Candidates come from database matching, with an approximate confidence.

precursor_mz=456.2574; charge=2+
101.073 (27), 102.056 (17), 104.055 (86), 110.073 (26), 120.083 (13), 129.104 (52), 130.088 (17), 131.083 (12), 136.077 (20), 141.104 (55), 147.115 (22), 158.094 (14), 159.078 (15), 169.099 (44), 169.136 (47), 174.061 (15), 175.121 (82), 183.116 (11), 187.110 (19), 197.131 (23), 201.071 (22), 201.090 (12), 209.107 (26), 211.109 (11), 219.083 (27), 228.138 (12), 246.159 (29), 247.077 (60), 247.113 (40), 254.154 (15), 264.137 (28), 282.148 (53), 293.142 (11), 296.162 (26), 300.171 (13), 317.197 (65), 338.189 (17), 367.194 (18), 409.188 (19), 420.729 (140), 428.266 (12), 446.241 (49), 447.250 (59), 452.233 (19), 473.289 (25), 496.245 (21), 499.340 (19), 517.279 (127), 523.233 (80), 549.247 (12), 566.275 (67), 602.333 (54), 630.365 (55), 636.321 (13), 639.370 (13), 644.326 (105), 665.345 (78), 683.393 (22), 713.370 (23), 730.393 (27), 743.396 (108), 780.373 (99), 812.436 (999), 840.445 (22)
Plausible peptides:
  VQ[-17.0265]ALAEAAR (favoured)
Peak assignments:
101.073 27 none
102.056 17 E immonium
104.055 86 none
110.073 26 none
120.083 13 none
129.104 52 none
130.088 17 none
131.083 12 none
136.077 20 none
141.104 55 none
147.115 22 none
158.094 14 y1-NH3
159.078 15 none
169.099 44 none
169.136 47 none
174.061 15 none
175.121 82 y1
183.116 11 a2
187.110 19 none
197.131 23 none
201.071 22 none
201.090 12 int AE
209.107 26 none
211.109 11 b2
219.083 27 none
228.138 12 none
246.159 29 y2
247.077 60 none
247.113 40 none
254.154 15 a3
264.137 28 b3-H2O
282.148 53 b3
293.142 11 none
296.162 26 int Q[-17.0265]AL
300.171 13 y3-NH3
317.197 65 y3
338.189 17 none
367.194 18 none
409.188 19 none
420.729 140 none
428.266 12 none
446.241 49 y4
447.250 59 p-H2O++
452.233 19 none
473.289 25 none
496.245 21 none
499.340 19 none
517.279 127 y5
523.233 80 none
549.247 12 none
566.275 67 none
602.333 54 none
630.365 55 y6
636.321 13 none
639.370 13 none
644.326 105 none
665.345 78 none
683.393 22 y7-H2O
713.370 23 none
730.393 27 none
743.396 108 none
780.373 99 none
812.436 999 y8
840.445 22 none

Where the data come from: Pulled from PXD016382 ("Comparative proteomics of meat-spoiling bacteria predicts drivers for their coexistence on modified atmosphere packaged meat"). Sample details: material: bacterial cells; medium: meat simulation medium; time: exponential growth phase. The digesting enzyme was trypsin. Spectra were acquired by HCD fragmentation; the instrument was Q Exactive HF-X.